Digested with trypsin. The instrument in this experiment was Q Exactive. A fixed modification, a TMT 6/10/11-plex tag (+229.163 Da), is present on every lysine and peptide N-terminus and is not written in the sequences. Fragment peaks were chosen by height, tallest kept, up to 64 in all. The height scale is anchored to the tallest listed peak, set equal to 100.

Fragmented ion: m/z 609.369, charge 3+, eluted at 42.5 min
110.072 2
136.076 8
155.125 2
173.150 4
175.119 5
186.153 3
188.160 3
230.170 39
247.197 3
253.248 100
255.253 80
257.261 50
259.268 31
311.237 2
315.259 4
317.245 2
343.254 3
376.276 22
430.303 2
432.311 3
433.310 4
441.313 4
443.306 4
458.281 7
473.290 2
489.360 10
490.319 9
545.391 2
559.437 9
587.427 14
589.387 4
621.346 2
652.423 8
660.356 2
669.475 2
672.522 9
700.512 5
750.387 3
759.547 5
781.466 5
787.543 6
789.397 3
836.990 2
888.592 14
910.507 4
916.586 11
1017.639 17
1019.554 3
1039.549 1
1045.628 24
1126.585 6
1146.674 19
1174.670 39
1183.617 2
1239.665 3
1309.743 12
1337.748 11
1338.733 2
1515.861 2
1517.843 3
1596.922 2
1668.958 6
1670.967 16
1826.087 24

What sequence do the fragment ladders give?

The neutral mass is 1825.085 Da for the 3+ precursor at m/z 609.369.

The y ions, taken from the C-terminus, build up from water plus a proton (19.018):
y1 376.276: +357.258 = K(+229.16)
y2 489.360: +113.084 = L/I
y3 652.423: +163.063 = Y
y4 781.466: +129.043 = E
y5 910.507: +129.041 = E
y6 1039.549: +129.042 = E
y7 1126.585: +87.036 = S
y8 1239.665: +113.080 = L/I
Between the last y ion and the whole peptide (MH+): 586.43 = K(+229.16) with the terminal +229.16

b series, N-terminal residue first, counted from a proton (1.007):
b1 587.427: +586.420 = K(+229.16) with the terminal +229.16
b2 700.512: +113.085 = L/I
b3 787.543: +87.031 = S
b4 916.586: +129.043 = E
b5 1045.628: +129.042 = E
b6 1174.670: +129.042 = E
End of the b ladder to MH+ - H2O: 633.41 = a gap, not read here

Matched to KISEEEYIK, 1825.081 Da calc. Telling L from I takes more than these masses.

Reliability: near certain, 99%
Interpreted peaks: 376.276 (y1); 489.360 (y2); 652.423 (y3); 781.466 (y4); 910.507 (y5); 1039.549 (y6); 1126.585 (y7); 1239.665 (y8); 587.427 (b1); 700.512 (b2); 787.543 (b3); 916.586 (b4); 1045.628 (b5); 1174.670 (b6); 559.437 (a1); 672.522 (a2); 759.547 (a3); 888.592 (a4); 1017.639 (a5); 1146.674 (a6); 1826.087 (p); 136.076 (Imm-Y); 230.170 (cleaved tag)